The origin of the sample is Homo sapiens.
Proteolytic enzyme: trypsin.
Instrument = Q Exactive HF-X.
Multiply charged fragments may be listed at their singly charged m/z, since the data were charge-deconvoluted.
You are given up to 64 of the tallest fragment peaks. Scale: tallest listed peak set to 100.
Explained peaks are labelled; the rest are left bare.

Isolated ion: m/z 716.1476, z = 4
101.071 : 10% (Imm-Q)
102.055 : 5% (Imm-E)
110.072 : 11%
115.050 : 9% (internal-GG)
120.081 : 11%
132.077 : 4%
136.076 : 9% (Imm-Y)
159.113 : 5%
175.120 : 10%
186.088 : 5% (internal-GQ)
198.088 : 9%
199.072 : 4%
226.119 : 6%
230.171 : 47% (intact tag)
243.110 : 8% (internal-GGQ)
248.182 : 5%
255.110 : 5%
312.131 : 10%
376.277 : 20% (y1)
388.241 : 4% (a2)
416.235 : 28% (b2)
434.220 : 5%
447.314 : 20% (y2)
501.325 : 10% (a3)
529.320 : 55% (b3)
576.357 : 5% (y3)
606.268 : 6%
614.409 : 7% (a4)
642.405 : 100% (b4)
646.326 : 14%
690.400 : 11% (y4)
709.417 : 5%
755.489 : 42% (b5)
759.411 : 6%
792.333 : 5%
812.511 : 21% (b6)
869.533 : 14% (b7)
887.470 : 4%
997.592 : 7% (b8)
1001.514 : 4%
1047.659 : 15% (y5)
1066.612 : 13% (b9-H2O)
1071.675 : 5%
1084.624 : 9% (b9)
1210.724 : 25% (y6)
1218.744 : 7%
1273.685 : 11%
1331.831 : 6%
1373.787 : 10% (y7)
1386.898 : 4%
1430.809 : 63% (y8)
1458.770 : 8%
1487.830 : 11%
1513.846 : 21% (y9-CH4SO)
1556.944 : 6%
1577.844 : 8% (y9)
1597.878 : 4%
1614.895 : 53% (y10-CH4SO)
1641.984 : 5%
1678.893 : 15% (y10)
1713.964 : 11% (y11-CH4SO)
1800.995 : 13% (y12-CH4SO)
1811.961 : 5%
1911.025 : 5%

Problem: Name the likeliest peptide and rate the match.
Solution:
* [TMT6plex]-GEILIGGQSVTM[Oxidation]GYYK[TMT6plex]NEAK[TMT6plex] (prob. 99%)

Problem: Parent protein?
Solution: Fatty acid CoA ligase Acsl3 (ACSL3, O95573), residues 526 to 545.

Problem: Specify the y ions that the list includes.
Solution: y1, y2, y3, y4, y5, y6, y7, y8, y9 and y10.

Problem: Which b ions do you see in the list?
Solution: b2, b3, b4, b5, b6, b7, b8 and b9.